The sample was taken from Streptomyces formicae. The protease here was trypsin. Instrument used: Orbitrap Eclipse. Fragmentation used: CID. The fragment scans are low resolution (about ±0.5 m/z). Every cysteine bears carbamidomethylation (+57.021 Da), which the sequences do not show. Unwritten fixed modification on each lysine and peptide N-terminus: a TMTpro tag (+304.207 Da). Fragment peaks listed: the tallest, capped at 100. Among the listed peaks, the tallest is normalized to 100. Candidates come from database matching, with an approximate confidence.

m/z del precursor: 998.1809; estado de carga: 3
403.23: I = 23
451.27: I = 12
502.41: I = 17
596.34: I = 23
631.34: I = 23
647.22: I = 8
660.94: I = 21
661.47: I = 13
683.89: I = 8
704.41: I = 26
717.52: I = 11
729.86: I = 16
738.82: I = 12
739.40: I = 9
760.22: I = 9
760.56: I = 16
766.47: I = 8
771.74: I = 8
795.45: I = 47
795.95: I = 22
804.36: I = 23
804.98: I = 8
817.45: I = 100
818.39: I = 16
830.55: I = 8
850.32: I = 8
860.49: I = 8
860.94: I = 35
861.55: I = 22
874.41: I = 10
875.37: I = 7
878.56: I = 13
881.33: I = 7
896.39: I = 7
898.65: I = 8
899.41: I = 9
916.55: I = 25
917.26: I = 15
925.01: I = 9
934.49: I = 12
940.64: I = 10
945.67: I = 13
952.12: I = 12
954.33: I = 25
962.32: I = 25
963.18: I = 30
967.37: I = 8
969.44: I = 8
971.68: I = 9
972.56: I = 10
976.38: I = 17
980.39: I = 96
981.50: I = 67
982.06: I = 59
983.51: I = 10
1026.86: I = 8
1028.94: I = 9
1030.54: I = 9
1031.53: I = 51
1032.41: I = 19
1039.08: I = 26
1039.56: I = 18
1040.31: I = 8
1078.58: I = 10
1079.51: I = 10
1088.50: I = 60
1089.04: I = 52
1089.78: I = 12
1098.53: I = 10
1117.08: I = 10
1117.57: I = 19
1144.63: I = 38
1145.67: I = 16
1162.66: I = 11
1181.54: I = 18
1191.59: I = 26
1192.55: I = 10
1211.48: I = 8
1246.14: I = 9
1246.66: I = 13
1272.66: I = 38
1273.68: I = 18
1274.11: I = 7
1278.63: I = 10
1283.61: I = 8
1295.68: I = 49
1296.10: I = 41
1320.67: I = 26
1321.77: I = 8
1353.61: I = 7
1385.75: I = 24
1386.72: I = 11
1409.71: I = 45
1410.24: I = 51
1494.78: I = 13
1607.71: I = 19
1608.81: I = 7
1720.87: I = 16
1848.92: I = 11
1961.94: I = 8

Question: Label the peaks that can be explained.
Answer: [(403.23, "y3 +DIR"), (502.41, "y4 +V"), (631.34, "y5 +E"), (817.45, "y7 +GE"), (916.55, "y8 +V"), (1031.53, "y9 +D"), (1144.63, "y10 +L"), (1272.66, "y11 +Q"), (1385.75, "y12 +L"), (878.56, "b7"), (1078.58, "b9 +EA"), (1191.59, "b10 +L"), (1320.67, "b11 +E"), (1494.78, "b13 +SS"), (1607.71, "b14 +L"), (804.36, "b14^2"), (1720.87, "b15 +L"), (860.94, "b15^2"), (1848.92, "b16 +Q"), (925.01, "b16^2"), (1961.94, "b17 +L"), (1039.08, "b18^2 +D"), (1088.50, "b19^2 +V"), (1117.57, "b20^2 +G"), (1181.54, "b21^2 +E"), (1246.14, "b22^2 +E"), (1295.68, "b23^2 +V"), (1353.61, "b24^2 +D"), (1409.71, "b25^2 +I"), (860.49, "b7-H2O"), (795.45, "b14-H2O^2"), (972.56, "b17-H2O^2"), (818.39, "y7+i"), (1032.41, "y9+i"), (1145.67, "y10+i"), (1192.55, "b10+i"), (1273.68, "y11+i"), (1321.77, "b11+i"), (1386.72, "y12+i"), (1608.81, "b14+i")]

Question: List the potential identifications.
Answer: GDASGSVEALESSLLQLDVGEEVDIR
P(correct): 99%

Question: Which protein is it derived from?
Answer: Translation initiation factor IF-2 (infB, A0A291QGN2), residues 418 to 443.